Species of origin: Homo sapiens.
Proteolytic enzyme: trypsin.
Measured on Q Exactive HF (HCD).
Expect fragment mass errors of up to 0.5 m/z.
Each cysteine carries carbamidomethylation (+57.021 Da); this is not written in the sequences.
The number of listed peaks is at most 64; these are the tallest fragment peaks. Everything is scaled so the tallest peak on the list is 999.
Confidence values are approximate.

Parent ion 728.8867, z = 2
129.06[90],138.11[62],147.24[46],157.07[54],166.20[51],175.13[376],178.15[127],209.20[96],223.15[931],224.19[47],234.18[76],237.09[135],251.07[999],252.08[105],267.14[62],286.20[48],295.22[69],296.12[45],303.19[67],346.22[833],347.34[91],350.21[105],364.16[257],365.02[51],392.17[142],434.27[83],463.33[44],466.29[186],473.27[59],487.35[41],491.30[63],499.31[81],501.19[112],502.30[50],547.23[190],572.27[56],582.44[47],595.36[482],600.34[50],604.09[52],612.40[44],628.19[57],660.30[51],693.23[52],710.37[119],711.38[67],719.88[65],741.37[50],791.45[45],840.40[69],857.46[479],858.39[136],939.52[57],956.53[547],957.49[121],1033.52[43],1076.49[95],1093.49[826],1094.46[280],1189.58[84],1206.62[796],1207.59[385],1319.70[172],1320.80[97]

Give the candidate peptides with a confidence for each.
HILACASASDKKR
Est. probability: 98%

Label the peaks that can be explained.
157.07 (y1-H2O), 175.13 (y1), 223.15 (a2), 251.07 (b2), 286.20 (y2-NH3), 303.19 (y2), 346.22 (b3-H2O), 364.16 (b3), 365.02 (b3 isotope), 547.23 (y10²⁺), 595.36 (b5), 660.30 (y12²⁺), 719.88 (p-H2O²⁺), 791.45 (y7), 1076.49 (y10-NH3), 1093.49 (y10), 1094.46 (y10 isotope), 1189.58 (y11-NH3), 1206.62 (y11), 1207.59 (y11 isotope), 1319.70 (y12), 1320.80 (y12 isotope)

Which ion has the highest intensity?
m/z 251.07 is labelled b2, which refers to the first 2 residues (HI), charge 1+.

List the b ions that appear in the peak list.
b2, b3 and b5.

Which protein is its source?
PR domain zinc finger protein 2 (PRDM2, Q13029), residues 1351 to 1363.